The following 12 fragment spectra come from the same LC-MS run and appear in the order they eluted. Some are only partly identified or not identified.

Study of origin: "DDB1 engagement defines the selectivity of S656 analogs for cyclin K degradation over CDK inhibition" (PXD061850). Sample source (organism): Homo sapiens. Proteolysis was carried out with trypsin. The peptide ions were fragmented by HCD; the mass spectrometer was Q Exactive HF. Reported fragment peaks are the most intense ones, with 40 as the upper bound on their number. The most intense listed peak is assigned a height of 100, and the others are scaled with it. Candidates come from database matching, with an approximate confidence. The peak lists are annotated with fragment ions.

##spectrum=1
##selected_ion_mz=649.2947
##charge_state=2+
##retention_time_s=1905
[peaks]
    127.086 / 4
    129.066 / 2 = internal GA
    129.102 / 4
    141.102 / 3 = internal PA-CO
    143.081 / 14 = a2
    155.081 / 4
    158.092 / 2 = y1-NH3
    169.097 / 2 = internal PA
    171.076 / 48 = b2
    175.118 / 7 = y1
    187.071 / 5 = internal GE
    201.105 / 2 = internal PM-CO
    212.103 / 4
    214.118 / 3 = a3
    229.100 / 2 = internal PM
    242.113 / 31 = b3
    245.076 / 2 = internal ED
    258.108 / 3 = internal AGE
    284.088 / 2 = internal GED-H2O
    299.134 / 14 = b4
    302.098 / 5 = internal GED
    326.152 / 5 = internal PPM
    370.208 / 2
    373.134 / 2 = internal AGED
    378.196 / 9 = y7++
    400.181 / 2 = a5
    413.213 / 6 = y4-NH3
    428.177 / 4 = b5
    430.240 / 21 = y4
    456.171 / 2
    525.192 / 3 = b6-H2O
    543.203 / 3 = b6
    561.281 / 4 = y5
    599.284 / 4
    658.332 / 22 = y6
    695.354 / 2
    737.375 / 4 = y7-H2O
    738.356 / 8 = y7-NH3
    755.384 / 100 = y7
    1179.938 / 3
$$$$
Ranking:
1) [+26.0157]-SGAGEDPPMPASR [90%]
Bonds covered: 9 of 12
Organism: Homo sapiens

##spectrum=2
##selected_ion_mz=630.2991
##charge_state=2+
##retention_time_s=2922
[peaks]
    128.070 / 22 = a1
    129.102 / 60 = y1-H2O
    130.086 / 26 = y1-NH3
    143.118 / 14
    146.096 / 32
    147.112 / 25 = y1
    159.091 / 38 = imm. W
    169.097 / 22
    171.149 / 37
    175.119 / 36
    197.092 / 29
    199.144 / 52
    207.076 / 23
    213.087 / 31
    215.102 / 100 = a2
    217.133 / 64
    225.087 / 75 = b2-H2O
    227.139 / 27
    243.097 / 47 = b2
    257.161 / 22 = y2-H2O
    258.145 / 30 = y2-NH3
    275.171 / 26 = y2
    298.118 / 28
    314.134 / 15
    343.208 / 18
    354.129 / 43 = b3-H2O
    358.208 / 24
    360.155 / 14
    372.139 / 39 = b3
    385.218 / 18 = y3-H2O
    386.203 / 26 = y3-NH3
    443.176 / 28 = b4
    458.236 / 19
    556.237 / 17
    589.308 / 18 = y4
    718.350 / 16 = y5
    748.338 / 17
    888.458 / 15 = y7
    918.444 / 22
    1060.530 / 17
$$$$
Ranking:
1) [+26.0157]-ESEAVEWQQK [90%]
Bonds covered: 7 of 9
Organism: Homo sapiens

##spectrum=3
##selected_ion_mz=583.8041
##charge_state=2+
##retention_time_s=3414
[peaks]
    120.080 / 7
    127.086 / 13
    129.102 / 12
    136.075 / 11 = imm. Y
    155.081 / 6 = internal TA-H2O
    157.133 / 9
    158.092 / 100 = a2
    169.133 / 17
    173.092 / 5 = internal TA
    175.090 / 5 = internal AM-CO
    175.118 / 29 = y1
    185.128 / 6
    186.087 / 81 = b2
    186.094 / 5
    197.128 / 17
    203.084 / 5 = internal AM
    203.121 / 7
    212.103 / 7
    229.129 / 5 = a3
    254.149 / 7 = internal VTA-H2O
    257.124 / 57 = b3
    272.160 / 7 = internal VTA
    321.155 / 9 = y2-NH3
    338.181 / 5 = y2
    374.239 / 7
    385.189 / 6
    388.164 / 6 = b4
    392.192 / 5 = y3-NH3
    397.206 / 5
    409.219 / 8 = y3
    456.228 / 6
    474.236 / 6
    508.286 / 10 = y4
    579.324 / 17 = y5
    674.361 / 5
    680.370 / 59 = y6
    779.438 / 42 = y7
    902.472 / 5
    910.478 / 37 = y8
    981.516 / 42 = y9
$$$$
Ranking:
1) [+57.0215]-GAAMVTAVAYR [70%]

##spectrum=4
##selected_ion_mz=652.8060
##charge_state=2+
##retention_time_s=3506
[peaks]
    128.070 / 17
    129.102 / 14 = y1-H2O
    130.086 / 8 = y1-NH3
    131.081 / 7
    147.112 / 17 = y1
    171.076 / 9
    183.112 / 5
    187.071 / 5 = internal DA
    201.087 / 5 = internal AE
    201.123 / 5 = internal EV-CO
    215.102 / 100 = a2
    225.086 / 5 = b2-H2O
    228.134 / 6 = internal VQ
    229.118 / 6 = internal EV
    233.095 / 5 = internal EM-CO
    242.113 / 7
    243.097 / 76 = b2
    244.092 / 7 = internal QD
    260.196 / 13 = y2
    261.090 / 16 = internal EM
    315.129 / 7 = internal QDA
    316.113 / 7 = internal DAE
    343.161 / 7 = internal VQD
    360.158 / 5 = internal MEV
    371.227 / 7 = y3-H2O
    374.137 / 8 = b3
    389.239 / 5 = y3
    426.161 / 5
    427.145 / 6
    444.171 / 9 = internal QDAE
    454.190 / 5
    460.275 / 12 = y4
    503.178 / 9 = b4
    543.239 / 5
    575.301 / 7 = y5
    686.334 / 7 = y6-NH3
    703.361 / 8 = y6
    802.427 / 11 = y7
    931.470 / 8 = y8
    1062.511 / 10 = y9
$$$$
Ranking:
1) [+26.0157]-SEMEVQDAELK [85%]
Bonds covered: 9 of 10
Organism: Homo sapiens

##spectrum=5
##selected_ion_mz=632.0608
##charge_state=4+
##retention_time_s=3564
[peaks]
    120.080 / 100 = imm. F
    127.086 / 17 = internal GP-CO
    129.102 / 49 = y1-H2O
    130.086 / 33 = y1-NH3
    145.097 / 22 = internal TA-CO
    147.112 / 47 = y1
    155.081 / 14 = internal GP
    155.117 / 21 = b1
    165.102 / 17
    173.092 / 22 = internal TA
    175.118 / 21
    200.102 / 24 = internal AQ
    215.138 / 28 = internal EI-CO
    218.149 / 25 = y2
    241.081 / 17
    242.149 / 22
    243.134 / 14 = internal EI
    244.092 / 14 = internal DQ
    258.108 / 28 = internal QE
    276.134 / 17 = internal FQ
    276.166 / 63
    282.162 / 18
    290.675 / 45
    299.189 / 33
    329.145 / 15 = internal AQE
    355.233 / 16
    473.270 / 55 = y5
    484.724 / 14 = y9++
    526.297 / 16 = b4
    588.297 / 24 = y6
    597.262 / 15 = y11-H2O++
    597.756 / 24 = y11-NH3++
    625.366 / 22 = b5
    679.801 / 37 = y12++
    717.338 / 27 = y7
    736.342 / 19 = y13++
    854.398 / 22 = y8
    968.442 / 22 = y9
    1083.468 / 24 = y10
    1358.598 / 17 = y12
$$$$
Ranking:
1) [+26.0157]-KKDQVTAQEIFQDNHEDGPTAK [90%]
Bonds covered: 13 of 21
Organism: Homo sapiens

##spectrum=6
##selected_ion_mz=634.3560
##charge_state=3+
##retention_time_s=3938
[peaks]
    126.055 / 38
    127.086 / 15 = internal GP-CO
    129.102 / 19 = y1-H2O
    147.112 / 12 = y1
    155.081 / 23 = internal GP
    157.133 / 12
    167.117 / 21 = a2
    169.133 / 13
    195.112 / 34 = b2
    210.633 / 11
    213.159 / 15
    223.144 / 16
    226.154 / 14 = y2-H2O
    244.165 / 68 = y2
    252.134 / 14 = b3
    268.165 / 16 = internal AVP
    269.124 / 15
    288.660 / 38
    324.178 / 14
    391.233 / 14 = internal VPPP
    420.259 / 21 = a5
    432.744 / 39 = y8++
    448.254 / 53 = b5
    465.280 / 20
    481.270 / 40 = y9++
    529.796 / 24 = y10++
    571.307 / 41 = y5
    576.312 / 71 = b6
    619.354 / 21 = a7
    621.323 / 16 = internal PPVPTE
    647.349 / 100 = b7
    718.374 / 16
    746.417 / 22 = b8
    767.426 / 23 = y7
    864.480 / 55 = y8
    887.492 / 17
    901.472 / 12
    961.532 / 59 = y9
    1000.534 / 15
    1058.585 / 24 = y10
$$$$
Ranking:
1) [+26.0157]-PAGPVQAVPPPPPVPTEPK [85%]
Bonds covered: 13 of 18
Organism: Homo sapiens

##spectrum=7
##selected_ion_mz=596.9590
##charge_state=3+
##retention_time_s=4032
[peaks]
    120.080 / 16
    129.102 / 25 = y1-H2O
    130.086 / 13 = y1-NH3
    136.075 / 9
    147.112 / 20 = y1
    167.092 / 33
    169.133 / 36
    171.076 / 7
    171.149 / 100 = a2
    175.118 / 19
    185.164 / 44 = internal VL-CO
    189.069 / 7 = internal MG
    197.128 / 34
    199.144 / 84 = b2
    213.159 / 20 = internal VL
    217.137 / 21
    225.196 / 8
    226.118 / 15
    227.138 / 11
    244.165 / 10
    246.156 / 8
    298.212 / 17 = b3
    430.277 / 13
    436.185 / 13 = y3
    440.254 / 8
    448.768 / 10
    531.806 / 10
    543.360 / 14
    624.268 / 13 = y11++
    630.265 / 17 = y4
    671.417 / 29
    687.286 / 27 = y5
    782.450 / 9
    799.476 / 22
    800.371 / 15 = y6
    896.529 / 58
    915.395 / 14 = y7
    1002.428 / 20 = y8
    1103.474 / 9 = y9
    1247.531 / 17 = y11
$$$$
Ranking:
1) VVVLMGSTSDLGH[+57.0215]C[+57.0215]EK [75%]

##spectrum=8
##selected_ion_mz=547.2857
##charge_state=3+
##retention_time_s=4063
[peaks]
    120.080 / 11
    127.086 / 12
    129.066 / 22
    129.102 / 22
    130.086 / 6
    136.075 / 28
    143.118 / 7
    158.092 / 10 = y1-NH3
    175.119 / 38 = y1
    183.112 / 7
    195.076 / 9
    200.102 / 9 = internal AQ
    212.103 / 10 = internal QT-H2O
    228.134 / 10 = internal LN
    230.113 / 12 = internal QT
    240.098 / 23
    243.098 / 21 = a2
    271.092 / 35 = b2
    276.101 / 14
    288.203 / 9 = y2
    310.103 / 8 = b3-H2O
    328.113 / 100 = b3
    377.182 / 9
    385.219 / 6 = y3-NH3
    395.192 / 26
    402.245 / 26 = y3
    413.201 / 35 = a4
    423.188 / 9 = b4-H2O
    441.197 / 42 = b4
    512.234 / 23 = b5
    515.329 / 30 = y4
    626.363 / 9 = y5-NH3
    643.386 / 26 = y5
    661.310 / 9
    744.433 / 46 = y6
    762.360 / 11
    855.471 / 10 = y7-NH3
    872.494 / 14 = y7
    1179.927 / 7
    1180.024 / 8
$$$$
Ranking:
1) [+26.0157]-EDGLAQQQTQLNLR [90%]
Bonds covered: 11 of 13
Organism: Homo sapiens

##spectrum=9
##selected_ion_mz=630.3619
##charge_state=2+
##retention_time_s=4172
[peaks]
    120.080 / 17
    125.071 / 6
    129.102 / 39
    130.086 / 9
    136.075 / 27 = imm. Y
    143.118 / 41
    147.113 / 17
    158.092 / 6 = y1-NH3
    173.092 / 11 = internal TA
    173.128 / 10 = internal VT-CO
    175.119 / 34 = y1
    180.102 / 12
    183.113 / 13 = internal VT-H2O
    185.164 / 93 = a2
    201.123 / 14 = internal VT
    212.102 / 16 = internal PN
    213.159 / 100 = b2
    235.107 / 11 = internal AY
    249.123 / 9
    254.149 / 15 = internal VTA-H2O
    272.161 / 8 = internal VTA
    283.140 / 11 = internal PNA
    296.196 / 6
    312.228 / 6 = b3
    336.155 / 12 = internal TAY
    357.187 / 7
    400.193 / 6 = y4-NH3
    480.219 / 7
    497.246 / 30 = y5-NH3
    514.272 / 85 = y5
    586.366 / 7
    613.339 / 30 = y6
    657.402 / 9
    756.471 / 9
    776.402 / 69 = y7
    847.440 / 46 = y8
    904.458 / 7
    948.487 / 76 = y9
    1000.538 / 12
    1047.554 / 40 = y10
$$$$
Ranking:
1) VLVTAYVPNAGR [99%]
Bonds covered: 7 of 11
Organism: Homo sapiens

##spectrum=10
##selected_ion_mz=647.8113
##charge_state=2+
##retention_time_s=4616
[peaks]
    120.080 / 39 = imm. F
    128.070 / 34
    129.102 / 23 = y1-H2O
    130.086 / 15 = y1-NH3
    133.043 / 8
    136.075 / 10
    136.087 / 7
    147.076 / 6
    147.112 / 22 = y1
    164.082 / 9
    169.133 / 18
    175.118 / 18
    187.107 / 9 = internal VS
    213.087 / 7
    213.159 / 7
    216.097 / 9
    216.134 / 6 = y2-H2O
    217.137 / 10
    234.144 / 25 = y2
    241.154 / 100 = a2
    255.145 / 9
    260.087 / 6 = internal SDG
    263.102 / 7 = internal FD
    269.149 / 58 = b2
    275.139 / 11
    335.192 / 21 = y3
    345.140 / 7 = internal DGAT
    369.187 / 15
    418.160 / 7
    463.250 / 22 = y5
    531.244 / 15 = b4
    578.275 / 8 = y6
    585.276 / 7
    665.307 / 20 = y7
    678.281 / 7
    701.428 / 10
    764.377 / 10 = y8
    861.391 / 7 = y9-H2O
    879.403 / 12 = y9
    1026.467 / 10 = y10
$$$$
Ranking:
1) [+26.0157]-LEFDVSDGATSK [85%]
Bonds covered: 9 of 11
Organism: Homo sapiens

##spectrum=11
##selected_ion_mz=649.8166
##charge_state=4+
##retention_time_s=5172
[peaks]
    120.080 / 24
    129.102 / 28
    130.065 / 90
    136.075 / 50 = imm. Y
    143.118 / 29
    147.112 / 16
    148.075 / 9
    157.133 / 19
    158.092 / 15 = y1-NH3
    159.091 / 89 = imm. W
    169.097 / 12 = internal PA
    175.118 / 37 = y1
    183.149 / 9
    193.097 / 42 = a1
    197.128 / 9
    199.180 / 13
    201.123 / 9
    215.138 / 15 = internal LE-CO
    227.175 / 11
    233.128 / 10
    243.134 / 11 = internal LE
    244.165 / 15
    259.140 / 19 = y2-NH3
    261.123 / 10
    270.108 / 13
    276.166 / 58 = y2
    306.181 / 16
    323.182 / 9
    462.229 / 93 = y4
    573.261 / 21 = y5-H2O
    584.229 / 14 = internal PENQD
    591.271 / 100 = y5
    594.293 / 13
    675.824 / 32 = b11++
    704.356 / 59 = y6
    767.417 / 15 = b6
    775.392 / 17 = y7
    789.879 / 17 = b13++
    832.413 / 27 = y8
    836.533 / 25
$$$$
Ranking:
1) [+57.0215]-YPALHKPENQDIDWGALEGETR [45%]
2) YPALH[+57.0215]KPENQDIDWGALEGETR [25%]
These differ only in where the modification sits.

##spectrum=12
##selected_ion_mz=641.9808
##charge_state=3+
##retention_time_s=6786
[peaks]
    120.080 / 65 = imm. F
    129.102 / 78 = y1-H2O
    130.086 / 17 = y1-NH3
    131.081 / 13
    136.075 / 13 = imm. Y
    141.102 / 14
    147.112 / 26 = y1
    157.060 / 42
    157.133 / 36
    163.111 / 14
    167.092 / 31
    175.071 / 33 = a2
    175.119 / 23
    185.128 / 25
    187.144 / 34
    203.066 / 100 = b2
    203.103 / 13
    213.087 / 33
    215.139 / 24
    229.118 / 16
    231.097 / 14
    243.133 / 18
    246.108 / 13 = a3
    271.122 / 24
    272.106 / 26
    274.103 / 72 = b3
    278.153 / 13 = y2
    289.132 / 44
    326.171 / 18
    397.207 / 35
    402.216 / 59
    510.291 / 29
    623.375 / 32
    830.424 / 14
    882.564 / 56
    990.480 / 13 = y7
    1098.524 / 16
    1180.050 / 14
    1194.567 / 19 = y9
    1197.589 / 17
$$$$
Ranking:
1) SDALETLGFLNH[+57.0215]YQMK [35%]